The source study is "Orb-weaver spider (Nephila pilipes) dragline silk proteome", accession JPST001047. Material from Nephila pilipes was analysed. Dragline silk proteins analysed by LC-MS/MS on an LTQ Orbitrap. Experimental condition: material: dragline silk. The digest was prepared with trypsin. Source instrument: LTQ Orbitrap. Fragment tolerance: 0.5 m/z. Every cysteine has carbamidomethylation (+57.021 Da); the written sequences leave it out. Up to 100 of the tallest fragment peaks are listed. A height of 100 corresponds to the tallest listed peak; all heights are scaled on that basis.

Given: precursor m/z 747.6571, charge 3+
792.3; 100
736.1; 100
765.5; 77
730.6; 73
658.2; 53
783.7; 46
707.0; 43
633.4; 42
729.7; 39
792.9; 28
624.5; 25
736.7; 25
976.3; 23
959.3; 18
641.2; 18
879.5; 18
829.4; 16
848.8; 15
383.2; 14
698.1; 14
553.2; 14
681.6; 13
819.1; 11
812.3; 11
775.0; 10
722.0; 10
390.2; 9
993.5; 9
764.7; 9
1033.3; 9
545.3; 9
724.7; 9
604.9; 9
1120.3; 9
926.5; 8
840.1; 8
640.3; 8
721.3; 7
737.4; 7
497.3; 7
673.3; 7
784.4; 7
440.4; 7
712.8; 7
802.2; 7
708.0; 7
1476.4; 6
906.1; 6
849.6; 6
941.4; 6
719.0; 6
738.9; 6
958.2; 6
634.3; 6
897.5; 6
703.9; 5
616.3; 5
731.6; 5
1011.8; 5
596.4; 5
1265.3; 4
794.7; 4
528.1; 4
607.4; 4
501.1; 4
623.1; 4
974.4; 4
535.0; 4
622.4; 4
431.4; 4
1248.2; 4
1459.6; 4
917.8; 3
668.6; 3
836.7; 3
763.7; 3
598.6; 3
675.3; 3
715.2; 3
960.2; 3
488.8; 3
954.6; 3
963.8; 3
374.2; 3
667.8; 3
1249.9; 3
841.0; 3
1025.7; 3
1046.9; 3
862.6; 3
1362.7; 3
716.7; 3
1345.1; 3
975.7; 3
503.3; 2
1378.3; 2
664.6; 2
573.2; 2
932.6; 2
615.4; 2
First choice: SNNDNIGNFGSQNNPDYNTR
Confidence: 99%
Close rivals: n/a
PTMs: none
Mass error: +0.7 ppm
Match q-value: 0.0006
Source protein: Uncharacterized protein (AVEN_10361_1, A0A8X6T7G4)
Location: 691-710
Order not shown by the fragments: S1-D4, P15-D16, N18-R20
Peak labels: 390.2 (y3) | 553.2 (y4) | 765.5 (y6) | 383.2 (y6 2+) | 879.5 (y7) | 993.5 (y8) | 604.9 (y10 2+) | 633.4 (y11 2+) | 707.0 (y12 2+) | 792.3 (y14 2+) | 848.8 (y15 2+) | 906.1 (y16 2+) | 545.3 (b5) | 658.2 (b6) | 715.2 (b7) | 829.4 (b8) | 976.3 (b9) | 1033.3 (b10) | 1120.3 (b11) | 1362.7 (b13) | 681.6 (b13 2+) | 926.5 (b17 2+) | 640.3 (b6-H2O) | 641.2 (b6-NH3) | 812.3 (b8-NH3) | 959.3 (b9-NH3) | 729.7 (b14-H2O 2+) | 624.5 (y11-H2O 2+ or b12 2+) | 960.2 (b9-NH3 M+1)